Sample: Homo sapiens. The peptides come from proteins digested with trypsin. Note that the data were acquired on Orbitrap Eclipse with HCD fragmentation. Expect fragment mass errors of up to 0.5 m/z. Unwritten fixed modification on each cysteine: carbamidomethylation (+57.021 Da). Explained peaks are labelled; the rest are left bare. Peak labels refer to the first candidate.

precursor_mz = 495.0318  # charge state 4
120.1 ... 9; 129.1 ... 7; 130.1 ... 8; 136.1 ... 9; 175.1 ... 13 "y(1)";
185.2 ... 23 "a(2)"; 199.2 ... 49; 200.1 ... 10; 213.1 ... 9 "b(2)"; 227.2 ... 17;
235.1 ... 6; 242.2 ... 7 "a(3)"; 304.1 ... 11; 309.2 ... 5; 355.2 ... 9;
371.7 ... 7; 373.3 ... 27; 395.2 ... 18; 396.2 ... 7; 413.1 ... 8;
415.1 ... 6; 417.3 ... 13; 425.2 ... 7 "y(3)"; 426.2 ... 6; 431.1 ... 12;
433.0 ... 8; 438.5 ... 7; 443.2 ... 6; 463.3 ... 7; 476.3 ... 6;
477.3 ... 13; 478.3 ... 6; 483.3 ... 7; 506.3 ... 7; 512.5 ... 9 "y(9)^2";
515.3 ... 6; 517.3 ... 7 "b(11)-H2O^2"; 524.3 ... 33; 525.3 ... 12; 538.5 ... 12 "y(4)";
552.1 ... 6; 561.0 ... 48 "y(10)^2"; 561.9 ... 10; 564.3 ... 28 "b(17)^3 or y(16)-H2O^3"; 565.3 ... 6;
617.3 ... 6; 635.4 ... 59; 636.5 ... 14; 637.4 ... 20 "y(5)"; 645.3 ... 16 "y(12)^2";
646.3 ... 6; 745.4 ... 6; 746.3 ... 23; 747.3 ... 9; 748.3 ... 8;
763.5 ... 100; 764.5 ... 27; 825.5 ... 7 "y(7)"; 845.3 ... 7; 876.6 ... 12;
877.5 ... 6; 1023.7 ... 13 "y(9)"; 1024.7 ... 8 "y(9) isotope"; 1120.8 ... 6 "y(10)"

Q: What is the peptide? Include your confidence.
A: VLGAPHNPAPPTSTVIHIR
Est. probability: 99%

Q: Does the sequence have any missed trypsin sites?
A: Missed sites: 0.

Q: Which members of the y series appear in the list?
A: y1, y3, y4, y5, y7, y9, y10 and y12.